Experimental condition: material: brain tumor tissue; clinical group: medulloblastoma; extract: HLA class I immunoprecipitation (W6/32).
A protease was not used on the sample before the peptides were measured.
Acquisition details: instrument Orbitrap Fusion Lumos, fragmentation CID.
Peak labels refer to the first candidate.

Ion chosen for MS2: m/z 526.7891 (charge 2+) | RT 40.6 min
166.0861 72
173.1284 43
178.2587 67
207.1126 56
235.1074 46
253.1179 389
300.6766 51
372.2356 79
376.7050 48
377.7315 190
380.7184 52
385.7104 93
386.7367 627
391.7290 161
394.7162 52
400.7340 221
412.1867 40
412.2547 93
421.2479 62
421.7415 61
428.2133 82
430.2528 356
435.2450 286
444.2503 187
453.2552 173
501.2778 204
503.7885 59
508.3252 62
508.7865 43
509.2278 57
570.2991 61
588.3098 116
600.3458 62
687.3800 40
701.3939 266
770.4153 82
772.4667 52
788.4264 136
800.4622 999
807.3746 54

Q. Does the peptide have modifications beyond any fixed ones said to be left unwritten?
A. Nope.

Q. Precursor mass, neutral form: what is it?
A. 1051.564 Da; that is (m/z − 1.00728) times 2.

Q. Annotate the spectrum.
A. y1 at 166.0861, y2-H2O at 235.1074, y2 at 253.1179, b3 at 372.2356, b7-H2O++ at 391.7290, b7++ at 400.7340, b8-H2O++ at 435.2450, b8++ at 444.2503, b4 at 501.2778, b5-H2O at 570.2991, b5 at 588.3098, b6 at 701.3939, a7 at 772.4667, b7 at 800.4622

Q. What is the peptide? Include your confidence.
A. RSKESLVSF
ID confidence: 99%

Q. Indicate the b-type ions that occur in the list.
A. b3, b4, b5, b6, b7 and b8.

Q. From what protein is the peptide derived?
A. DnaJ homolog subfamily C member 10 (DNAJC10, Q8IXB1), residues 220 to 228.